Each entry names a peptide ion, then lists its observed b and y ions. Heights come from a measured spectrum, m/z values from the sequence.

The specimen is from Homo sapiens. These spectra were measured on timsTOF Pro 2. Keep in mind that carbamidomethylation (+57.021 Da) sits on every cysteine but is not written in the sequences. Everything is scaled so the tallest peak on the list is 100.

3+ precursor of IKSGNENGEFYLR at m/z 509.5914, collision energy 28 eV
329.218 (26) b3
451.266 (100) y3
500.283 (61) b5
598.335 (87) y4
727.377 (49) y5
784.399 (11) y6
800.390 (49) b8
1076.501 (10) b10

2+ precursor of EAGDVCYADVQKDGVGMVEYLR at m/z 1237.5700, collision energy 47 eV
795.298 (55) b7
1138.556 (21) y10
1266.651 (96) y11
1336.584 (21) b12
1451.611 (100) b13
1493.778 (45) y13

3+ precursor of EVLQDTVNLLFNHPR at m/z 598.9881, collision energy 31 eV
272.172 (16) y2
470.261 (17) b4
505.780 (84) y8++
523.274 (80) y4
585.288 (34) b5
605.838 (42) y10++
670.342 (100) y5
762.396 (38) b13++
783.426 (42) y6
785.404 (56) b7
896.510 (81) y7
1010.553 (81) y8
1210.669 (33) y10

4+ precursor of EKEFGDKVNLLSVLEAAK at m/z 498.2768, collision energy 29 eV
258.145 (15) b2
289.187 (65) y3
387.187 (48) b3
418.230 (68) y4
524.259 (75) b9++
531.314 (91) y5
534.256 (13) b4
580.801 (29) b10++
591.277 (70) b5
630.382 (62) y6
706.304 (71) b6
717.414 (100) y7
933.468 (47) b8

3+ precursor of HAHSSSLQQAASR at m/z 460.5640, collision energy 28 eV
209.103 (11) b2
262.151 (16) y2
304.133 (22) b6++
333.188 (51) y3
346.162 (41) b3
360.675 (14) b7++
387.217 (4) y7++
404.225 (75) y4
424.704 (18) b8++
433.194 (15) b4
520.226 (17) b5
532.284 (100) y5
603.286 (19) b12++
607.258 (48) b6
660.342 (64) y6
720.342 (24) b7
773.426 (16) y7
848.401 (12) b8
860.458 (11) y8
976.460 (14) b9
1034.522 (8) y10

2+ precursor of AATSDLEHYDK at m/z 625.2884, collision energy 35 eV
262.140 (24) y2
425.203 (57) y3
559.272 (61) b6
562.262 (57) y4
688.315 (31) b7
691.305 (13) y5
804.389 (85) y6
919.416 (100) y7
988.437 (47) b9
1006.448 (29) y8
1107.495 (56) y9

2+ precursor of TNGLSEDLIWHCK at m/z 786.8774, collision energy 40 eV
273.119 (100) b3
307.143 (15) y2
444.202 (19) y3
602.278 (28) b6
630.282 (19) y4
743.366 (11) y5
856.450 (21) y6
1100.519 (36) y8
1129.552 (25) b10
1187.551 (21) y9
1300.635 (10) y10

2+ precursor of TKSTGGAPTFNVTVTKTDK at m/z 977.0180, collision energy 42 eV
363.187 (54) y3
418.230 (40) b4
491.282 (81) y4
532.273 (100) b6
592.330 (66) y5
603.310 (64) b7
691.398 (15) y6
700.362 (15) b8
891.515 (16) y8
948.479 (43) b10
1005.557 (15) y9
1152.626 (18) y10
1161.590 (58) b12
1350.726 (31) y12
1361.706 (16) b14

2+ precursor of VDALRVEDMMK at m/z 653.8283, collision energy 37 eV
409.194 (68) y3
524.221 (78) y4
654.393 (75) b6
783.436 (38) b7
898.463 (100) b8
1029.503 (45) b9
1160.544 (63) b10

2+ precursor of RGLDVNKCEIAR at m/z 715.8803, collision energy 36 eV
214.130 (5) b2
327.214 (20) b3
359.240 (58) y3
442.241 (100) b4
541.309 (26) b5
648.313 (5) y5
655.352 (16) b6
783.447 (20) b7
890.451 (6) y7
943.478 (5) b8
989.520 (25) y8
1072.520 (20) b9
1104.547 (6) y9
1185.604 (12) b10
1217.631 (11) y10
1256.642 (10) b11
1274.652 (24) y11